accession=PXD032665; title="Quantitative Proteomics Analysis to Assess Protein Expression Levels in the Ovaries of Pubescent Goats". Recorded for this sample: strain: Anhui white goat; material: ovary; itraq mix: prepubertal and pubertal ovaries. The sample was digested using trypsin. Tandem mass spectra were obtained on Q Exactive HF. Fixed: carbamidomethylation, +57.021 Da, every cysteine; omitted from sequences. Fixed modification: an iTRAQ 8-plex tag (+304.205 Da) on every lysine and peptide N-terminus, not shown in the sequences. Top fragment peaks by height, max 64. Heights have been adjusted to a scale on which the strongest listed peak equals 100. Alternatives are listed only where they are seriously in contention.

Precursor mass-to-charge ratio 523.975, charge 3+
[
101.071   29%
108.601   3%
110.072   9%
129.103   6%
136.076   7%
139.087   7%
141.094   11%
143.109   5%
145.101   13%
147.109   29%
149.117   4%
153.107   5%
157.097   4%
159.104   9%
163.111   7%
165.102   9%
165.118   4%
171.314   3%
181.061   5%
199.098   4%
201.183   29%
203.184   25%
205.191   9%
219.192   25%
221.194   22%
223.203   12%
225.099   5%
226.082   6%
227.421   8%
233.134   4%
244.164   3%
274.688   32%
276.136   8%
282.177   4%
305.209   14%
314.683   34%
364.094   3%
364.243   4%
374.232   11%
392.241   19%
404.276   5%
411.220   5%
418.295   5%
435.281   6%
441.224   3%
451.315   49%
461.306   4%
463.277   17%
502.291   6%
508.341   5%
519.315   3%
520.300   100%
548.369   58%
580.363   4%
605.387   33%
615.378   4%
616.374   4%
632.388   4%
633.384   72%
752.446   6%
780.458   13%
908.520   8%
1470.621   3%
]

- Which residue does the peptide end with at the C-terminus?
  The residue is lysine (K).

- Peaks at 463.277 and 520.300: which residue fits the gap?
  The distance between the peaks is 57.023, which fits the residue mass of glycine (G), 57.021.

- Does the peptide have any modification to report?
  None to report.

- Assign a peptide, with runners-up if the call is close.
  SAGLFQNPK, 0.99

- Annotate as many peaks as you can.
  101.07 immonium Q
274.69 y2++
305.21 intact tag
364.24 a1
392.24 b1
435.28 a2
451.32 y1
463.28 b2
502.29 b3-H2O
520.30 b3
548.37 y2
605.39 a4
615.38 b4-H2O
633.38 b4
780.46 b5
908.52 b6

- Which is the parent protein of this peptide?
  Superoxide dismutase [Cu-Zn] (A0A8C2RFG9), residues 250 to 258 (shared; other genes: 3).

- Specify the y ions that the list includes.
  y1 and y2.

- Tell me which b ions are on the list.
  b1, b2, b3, b4, b5 and b6.